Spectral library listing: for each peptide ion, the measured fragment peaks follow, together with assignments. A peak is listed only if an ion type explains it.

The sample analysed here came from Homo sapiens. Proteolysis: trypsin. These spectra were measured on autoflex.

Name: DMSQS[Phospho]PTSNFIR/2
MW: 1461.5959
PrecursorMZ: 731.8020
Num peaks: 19
435.263 7 y3
444.160 11 b4-H2O
452.239 16 y8-H3PO4 2+
462.162 8 b4
559.782 21 y10-H3PO4 2+
565.254 8 y9 2+
608.767 17 y10 2+
618.335 6 y5-H2O
625.301 11 y11-H3PO4 2+
636.342 21 y5
665.299 8 y11-H2O 2+
674.304 15 y11 2+
682.814 100 precursor-H3PO4 2+
723.285 8 precursor-NH3 2+
834.445 57 y7
903.464 27 y8-H3PO4
1001.438 28 y8
1118.556 14 y10-H3PO4
1216.533 6 y10
Est. probability: 0.99